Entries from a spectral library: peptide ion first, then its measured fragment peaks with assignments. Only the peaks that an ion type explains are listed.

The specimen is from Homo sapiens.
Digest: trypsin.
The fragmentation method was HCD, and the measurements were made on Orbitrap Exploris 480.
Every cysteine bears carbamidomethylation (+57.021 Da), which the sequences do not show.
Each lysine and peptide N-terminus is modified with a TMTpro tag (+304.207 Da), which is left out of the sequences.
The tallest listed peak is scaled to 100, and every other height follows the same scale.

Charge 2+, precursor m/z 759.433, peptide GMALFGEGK
120.080 21 imm. F
305.214 38 tag ion
362.235 38 b1
451.319 38 y1
465.280 17 a2
493.275 54 b2
508.340 63 y2
536.318 17 a3
564.312 94 b3
637.382 18 y3
649.401 17 a4
676.393 7 y4-H2O
677.396 100 b4
694.404 85 y4
750.428 8 precursor-H2O++
796.473 15 a5
823.461 6 y5-H2O
824.464 63 b5
841.471 78 y5
881.485 23 b6
954.556 35 y6
982.534 11 a7
1010.527 48 b7
1025.593 23 y7
1067.549 13 b8
1156.633 10 y8
Probability: 99%

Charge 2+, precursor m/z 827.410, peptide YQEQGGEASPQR
112.087 11 imm. R-NH3
175.118 90 y1
286.150 15 y2-NH3
305.214 42 tag ion
383.203 94 y3-NH3
400.229 47 y3
440.281 42 a1
468.276 87 b1
470.234 21 y4-NH3
487.261 30 y4
558.298 100 y5
596.335 47 b2
697.382 15 a3
725.377 57 b3
744.361 20 y7
801.382 62 y8
818.404 26 precursor-H2O++
818.897 45 precursor-NH3++
853.434 51 b4
910.456 21 b5
912.415 21 y9-NH3
929.440 98 y9
967.476 19 b6
1058.483 57 y10
1096.521 60 b7
1167.557 45 b8
1168.539 14 y11-H2O
1169.517 25 y11-NH3
1186.541 87 y11
1226.596 12 a9
1236.580 20 b9-H2O
1254.590 52 b9
Probability: 99%

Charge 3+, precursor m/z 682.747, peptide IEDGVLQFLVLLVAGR
120.080 23 imm. F
158.092 4 y1-NH3
175.118 8 y1
185.164 5 int(VL-CO)
199.180 1 int(LL-CO)
213.159 6 int(VL)
215.113 4 y2-NH3
227.175 3 int(LL)
232.140 8 y2
233.164 4 int(FL-CO)
242.149 20 int(LQ)
248.139 3 int(QF-CO)
261.159 4 int(FL)
276.133 2 int(QF)
286.150 5 y3-NH3
303.177 10 y3
305.214 1 tag ion
326.243 6 int(LVL)
360.227 3 int(FLV)
385.219 2 y4-NH3
389.217 4 int(LQF)
390.303 2 a1
402.245 19 y4
418.297 9 b1
425.311 1 int(VLLV)
473.310 2 int(FLVL)
515.329 22 y5
547.340 5 b2
628.412 31 y6
662.366 9 b3
719.388 53 b4
727.481 39 y7
790.461 17 a5
800.445 3 b5-H2O
818.455 100 b5
840.564 27 y8
903.546 1 a6
931.539 28 b6
987.632 27 y9
1031.606 1 a7
1059.598 16 b7
1098.666 3 y10-NH3
1115.691 12 y10
1206.666 3 b8
1228.776 3 y11
Probability: 99%

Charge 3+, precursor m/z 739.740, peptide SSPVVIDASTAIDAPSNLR
158.092 7 y1-NH3
159.076 4 int(AS)
175.119 19 y1
187.071 5 int(DA)
197.128 4 int(PV)
229.118 11 int(ID)
288.203 5 y2
300.155 5 int(IDA)
305.214 22 tag ion
328.186 10 int(VID)
392.246 7 b1
412.218 4 int(PSNL)
461.268 4 b2-H2O
479.278 18 b2
569.303 7 y5-NH3
586.330 21 y5
647.404 11 a4
657.367 60 y6
675.399 100 b4
746.472 7 a5
772.394 31 y7
774.467 81 b5
885.476 26 y8
887.552 4 b6
956.515 21 y9
1002.577 8 b7
1057.563 26 y10
1073.613 5 b8
1144.595 16 y11
1215.632 5 y12
1330.664 5 y13
Probability: 99%